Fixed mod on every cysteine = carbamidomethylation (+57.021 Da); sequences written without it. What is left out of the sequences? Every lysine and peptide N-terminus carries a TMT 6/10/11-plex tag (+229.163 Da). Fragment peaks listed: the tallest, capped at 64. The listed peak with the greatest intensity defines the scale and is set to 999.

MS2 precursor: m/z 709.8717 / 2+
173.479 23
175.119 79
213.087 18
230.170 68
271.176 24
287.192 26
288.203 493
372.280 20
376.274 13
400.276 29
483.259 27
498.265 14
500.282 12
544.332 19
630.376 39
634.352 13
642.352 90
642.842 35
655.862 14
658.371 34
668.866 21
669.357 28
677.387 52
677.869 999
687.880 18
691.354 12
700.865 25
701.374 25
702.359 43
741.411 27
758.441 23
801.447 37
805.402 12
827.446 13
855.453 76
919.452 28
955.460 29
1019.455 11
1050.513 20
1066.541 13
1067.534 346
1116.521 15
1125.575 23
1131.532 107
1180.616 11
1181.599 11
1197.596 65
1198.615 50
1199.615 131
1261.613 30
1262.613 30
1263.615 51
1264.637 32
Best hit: GLGSNM[+15.9949]NPDIR, highly likely
Theoretical neutral mass: 1417.7187 Da | Precursor mass error: +7.2 ppm | Intensity explained: 73% | Cleavages seen: 8 of 10 | Precursor neutral mass: 1417.729 Da
Fragment ions:
175.119,y1
230.170,intact tag
271.176,y2-NH3
287.192,b1
288.203,y2
372.280,a2
400.276,b2
483.259,y4-NH3
500.282,y4
544.332,b4
630.376,a5
658.371,b5
677.869,parent-CH4SO(2+)
700.865,parent-H2O(2+)
741.411,b6-CH4SO
805.402,b6
855.453,b7-CH4SO
919.452,b7
955.460,y9-CH4SO
1019.455,y9
1067.534,b9-CH4SO
1131.532,b9
1180.616,b10-CH4SO

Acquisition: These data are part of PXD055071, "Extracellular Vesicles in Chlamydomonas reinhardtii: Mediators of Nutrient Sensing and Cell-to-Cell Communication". The biological source of the sample is Chlamydomonas reinhardtii. Conditions of this sample: material: extracellular vesicles from culture medium. The peptides come from proteins digested with trypsin. Note that the data were acquired on Orbitrap Fusion with HCD fragmentation.